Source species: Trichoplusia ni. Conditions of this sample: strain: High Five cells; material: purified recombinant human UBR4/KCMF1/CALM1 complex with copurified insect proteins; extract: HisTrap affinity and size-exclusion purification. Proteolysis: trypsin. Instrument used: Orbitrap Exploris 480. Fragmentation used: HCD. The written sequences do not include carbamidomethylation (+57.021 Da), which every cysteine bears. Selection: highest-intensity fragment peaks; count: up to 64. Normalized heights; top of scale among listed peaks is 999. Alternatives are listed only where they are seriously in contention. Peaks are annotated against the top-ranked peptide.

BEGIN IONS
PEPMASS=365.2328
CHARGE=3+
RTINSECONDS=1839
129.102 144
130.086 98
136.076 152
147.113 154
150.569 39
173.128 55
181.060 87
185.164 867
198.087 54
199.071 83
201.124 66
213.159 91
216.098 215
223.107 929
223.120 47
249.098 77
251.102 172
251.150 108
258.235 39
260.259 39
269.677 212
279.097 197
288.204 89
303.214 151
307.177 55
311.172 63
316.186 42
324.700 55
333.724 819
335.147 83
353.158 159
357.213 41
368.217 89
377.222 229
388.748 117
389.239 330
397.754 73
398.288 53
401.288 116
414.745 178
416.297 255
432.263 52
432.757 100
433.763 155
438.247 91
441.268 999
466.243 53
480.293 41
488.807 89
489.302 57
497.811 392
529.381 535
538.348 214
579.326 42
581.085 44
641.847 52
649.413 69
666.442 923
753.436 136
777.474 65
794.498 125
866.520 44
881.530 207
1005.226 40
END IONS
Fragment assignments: 129.102 (y1-H2O), 130.086 (y1-NH3), 147.113 (y1), 173.128 (internal IS-CO), 185.164 (a2), 198.087 (internal SQ-H2O), 201.124 (internal IS), 213.159 (b2), 216.098 (internal SQ), 251.150 (internal HL), 303.214 (y2), 333.724 (y5++), 335.147 (internal SQH-H2O), 353.158 (internal SQH), 389.239 (y6-NH3++), 397.754 (y6++), 398.288 (y3-H2O), 416.297 (y3), 432.263 (y7-H2O++), 432.757 (y7-NH3++), 441.268 (y7++), 466.243 (internal ISQH), 488.807 (y8-H2O++), 489.302 (y8-NH3++), 497.811 (y8++), 529.381 (y4), 649.413 (y5-NH3), 666.442 (y5), 777.474 (y6-NH3), 794.498 (y6), 881.530 (y7)
Candidate: VISQHLLRK [99%]
Modified residues: none
Mass error: -0.2 ppm
Bonds covered: 8 of 8
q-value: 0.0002
Stretches of unproven order: none